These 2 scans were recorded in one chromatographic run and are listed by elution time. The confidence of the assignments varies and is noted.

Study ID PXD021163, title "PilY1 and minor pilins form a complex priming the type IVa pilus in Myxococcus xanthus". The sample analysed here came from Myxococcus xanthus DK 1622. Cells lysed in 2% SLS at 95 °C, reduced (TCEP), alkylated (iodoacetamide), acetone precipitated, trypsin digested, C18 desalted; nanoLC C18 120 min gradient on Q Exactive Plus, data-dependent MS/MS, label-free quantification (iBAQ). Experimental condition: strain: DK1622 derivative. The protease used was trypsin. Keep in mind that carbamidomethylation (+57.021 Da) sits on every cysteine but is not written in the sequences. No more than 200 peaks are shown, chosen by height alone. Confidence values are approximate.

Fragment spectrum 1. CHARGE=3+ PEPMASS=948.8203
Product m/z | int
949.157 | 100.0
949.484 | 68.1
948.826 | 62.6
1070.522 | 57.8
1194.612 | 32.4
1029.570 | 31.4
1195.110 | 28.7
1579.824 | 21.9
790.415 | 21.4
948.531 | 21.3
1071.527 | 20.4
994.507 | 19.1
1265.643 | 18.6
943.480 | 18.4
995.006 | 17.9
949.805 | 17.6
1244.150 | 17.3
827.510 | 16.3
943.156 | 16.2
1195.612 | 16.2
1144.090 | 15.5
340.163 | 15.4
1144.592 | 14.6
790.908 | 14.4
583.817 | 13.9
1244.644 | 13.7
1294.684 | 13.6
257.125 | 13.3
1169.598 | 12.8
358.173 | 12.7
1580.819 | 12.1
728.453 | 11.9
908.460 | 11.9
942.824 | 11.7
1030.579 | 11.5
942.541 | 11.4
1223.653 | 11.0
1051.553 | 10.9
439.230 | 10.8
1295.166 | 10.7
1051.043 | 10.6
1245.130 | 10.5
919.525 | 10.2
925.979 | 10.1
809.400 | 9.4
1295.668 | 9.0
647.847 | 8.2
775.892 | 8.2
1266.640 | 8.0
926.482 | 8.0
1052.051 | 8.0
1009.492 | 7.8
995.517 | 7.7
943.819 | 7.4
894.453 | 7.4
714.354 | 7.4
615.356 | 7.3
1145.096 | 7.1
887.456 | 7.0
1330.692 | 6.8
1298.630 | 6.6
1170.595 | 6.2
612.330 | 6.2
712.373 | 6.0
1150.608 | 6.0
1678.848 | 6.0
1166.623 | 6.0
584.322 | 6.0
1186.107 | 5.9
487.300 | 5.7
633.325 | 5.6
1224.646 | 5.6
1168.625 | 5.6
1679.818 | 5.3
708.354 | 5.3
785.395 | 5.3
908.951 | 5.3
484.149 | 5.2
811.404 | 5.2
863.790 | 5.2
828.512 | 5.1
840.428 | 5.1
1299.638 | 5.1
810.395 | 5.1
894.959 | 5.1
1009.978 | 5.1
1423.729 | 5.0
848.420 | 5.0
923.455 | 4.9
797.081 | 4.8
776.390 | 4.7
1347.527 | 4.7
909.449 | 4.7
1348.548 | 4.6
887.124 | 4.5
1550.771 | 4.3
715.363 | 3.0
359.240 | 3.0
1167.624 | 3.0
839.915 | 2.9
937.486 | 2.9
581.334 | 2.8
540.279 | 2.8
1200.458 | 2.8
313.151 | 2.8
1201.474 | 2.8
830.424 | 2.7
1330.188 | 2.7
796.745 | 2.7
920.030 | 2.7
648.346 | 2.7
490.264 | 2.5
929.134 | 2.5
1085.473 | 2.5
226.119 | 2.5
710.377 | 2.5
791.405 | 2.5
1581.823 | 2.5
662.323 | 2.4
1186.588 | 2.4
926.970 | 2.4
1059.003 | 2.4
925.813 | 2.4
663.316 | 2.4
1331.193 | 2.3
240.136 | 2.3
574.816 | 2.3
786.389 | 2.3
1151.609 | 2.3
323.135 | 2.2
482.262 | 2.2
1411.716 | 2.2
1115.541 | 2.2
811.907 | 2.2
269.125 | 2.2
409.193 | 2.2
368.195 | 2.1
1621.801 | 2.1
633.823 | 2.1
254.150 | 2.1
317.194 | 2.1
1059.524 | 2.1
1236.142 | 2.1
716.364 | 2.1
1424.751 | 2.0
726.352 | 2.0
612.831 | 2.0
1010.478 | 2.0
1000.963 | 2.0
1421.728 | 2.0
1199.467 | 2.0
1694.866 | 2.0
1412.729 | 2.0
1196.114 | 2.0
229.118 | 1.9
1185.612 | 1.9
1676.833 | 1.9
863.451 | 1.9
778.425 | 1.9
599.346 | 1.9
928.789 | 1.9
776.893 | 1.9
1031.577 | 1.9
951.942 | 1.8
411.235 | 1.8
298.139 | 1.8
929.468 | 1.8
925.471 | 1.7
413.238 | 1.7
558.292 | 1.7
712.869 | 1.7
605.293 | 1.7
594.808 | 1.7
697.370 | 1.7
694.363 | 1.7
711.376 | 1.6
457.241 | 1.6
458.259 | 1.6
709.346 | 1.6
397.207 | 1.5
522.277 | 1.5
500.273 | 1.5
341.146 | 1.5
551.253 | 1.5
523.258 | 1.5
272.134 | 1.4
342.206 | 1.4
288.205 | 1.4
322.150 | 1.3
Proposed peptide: not identified

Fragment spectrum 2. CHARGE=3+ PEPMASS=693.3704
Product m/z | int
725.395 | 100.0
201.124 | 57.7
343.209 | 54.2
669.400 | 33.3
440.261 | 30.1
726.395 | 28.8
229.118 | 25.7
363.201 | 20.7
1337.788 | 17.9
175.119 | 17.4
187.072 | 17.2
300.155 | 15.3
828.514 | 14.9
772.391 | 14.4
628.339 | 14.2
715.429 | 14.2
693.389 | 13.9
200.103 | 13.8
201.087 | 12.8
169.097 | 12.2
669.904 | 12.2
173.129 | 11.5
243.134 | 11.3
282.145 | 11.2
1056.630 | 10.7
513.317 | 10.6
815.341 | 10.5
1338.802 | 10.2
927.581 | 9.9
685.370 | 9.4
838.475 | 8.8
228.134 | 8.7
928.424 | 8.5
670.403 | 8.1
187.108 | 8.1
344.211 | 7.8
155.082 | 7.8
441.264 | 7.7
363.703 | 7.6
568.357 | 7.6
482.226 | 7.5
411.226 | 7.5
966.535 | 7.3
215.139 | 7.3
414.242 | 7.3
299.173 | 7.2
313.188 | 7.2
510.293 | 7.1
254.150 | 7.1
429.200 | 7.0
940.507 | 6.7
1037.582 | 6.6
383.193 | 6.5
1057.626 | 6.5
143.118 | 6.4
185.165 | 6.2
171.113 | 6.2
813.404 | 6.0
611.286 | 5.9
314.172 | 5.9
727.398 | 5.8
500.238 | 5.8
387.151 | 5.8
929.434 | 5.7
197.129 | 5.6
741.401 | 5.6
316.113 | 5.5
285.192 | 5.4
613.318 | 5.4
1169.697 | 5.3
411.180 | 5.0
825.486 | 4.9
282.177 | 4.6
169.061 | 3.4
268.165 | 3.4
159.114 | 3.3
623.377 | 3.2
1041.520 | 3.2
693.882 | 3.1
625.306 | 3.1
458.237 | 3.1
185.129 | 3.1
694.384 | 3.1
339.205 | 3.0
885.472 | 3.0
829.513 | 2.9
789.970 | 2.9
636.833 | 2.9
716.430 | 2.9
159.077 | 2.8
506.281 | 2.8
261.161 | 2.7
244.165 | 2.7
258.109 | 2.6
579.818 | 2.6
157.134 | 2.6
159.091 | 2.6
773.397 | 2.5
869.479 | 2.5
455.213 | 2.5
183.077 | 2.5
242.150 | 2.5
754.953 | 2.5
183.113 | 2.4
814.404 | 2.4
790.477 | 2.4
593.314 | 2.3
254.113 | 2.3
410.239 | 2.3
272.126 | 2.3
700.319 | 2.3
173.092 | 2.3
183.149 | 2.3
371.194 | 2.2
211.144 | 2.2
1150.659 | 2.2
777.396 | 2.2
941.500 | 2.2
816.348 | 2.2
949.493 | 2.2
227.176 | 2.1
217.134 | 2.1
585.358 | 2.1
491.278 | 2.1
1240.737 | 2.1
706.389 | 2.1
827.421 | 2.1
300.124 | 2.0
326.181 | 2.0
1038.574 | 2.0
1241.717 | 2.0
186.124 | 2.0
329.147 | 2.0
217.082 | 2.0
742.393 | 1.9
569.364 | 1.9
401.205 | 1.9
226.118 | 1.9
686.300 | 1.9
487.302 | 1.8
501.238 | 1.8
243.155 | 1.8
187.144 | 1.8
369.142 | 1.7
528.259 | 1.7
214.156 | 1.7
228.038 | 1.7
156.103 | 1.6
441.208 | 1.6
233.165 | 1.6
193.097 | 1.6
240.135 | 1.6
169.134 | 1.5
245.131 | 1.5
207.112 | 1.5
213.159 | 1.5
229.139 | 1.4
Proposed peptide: DIAEANAELLAQLPGIDPAR with an M+1 precursor
How sure: 0.90
Mods: none
Chemical formula: C90H149N25O31
Cleavages seen: 13 of 19
Order taken from the database: D1-I2, N6-L9, G15-I16, P18-A19
Fragment annotation:
GI-CO internal: 143.118
PG internal: 155.082
IA-CO internal: 157.134
PA internal: 169.097
GI internal: 171.113
AE-CO internal: 173.092
y1: 175.119
AE-H2O internal: 183.077
LP-CO internal: 183.149
IA internal: 185.129
AQ internal: 200.103
AE internal: 201.087
a2: 201.124
LP internal: 211.144
QL-CO internal: 214.156
EL-CO internal: 215.139
LL internal: 227.176
b2: 229.118
QL internal: 242.150
EL internal: 243.134
AEA-H2O internal: 254.113
LPG internal: 268.165
AEA internal: 272.126
b3-H2O: 282.145
b3: 300.155
LAQ internal: 313.188
IAE internal: 314.172
y3-NH3: 326.181
QLP internal: 339.205
y3: 343.209
y3+i: 344.211
y7^2: 363.201
y7^2+i: 363.703
PGID internal: 383.193
a4: 401.205
AQLP internal: 410.239
y8-NH3^2: 411.226
b4: 429.200
y4-NH3: 441.208
y4: 458.237
b5-H2O: 482.226
b5: 500.238
b5+i: 501.238
y10-H2O^2: 510.293
y12-H2O^2: 623.377
y6: 628.339
y7: 725.395
y7+i: 726.395
y7+2i: 727.398
y8: 838.475
y9: 966.535
y10: 1037.582
y11: 1150.659